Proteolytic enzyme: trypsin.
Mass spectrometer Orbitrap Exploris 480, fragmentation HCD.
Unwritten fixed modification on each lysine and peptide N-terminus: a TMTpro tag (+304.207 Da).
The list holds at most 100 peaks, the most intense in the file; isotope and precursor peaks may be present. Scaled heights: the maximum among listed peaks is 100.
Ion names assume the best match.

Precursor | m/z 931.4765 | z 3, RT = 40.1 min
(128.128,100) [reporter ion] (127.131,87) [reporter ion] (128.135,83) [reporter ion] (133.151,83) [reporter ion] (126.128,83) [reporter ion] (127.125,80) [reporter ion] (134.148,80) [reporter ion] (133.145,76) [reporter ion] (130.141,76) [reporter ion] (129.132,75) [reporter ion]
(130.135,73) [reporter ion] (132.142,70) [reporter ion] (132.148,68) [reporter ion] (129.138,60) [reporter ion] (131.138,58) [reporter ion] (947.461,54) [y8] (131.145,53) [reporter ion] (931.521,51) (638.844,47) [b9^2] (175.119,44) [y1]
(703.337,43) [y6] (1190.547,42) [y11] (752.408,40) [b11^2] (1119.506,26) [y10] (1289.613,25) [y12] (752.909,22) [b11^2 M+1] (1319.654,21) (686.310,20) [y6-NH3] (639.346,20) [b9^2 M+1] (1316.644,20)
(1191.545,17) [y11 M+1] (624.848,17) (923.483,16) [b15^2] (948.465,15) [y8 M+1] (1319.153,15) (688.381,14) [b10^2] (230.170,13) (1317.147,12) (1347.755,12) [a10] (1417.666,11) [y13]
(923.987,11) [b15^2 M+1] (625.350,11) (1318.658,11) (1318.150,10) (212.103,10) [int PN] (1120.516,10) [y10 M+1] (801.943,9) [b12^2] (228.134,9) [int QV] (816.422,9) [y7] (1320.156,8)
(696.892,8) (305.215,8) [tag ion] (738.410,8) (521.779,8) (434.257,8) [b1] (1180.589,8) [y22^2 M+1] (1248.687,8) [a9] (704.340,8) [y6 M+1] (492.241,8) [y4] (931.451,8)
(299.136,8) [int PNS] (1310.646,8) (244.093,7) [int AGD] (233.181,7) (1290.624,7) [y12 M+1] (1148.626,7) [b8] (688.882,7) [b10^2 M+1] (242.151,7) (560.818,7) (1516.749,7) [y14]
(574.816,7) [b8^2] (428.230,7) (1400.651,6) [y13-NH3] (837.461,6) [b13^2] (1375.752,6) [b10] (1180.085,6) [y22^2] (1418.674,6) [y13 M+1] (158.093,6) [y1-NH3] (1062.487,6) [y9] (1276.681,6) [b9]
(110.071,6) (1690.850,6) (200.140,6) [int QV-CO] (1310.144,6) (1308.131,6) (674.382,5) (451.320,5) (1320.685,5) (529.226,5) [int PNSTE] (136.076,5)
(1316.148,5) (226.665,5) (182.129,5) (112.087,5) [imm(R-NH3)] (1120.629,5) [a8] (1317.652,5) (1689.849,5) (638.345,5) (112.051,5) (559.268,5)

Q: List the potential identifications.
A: EIRESTGAQVQVAGDMLPNSTER
Certainty: confident
Not ruled out: none close

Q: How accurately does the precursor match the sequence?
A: The computed m/z is 931.4771; the error is therefore -0.7 ppm.